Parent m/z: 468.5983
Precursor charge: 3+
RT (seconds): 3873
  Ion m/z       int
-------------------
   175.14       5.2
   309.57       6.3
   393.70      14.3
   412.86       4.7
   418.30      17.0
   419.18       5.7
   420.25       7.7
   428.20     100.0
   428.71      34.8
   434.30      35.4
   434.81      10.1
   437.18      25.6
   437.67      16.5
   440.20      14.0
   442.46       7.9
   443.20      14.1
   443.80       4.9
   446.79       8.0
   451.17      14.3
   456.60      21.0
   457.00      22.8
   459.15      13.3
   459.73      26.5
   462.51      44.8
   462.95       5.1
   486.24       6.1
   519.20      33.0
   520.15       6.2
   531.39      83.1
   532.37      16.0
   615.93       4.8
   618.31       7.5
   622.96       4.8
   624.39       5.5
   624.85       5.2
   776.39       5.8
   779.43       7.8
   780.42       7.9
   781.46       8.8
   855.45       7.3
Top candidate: (tmtpro)-LLPGTVDNDR (near certain, 99%)
PTMs: a TMTpro tag on the N-terminus; Molecular formula: C54[13C]7H103N15[15N]2O20; Theoretical neutral mass: 1402.7741 Da; Explained intensity: 62%; From protein: Phytase-like domain-containing protein (KY5_0552, A0A291Q1F8); Position in protein: 70-79; Organism: Streptomyces formicae
Ion assignments: 175.14 is y1 +R | 519.20 is y4 +DND | 618.31 is y5 +V | 309.57 is y5(2+) | 776.39 is y7 +GT | 437.18 is y8(2+) +P | 418.30 is b1 +(tmtpro)-L | 531.39 is b2 +L | 393.70 is b5(2+) +PGT | 443.20 is b6(2+) +V | 855.45 is y8-H2O | 428.20 is y8-H2O(2+) | 434.30 is b6-H2O(2+) | 462.51 is prec-H2O(3+) | 419.18 is b1 M+1 | 520.15 is y4 M+1 | 532.37 is b2 M+1

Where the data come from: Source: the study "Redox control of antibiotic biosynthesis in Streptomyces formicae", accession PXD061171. Organism of origin: Streptomyces formicae. Conditions of this sample: material: whole-cell biomass; medium: SFM agar; time: 5 days growth. Proteins were cut into peptides with trypsin. Data were collected with CID fragmentation on Orbitrap Eclipse. Fragment m/z values are accurate only to about 0.5.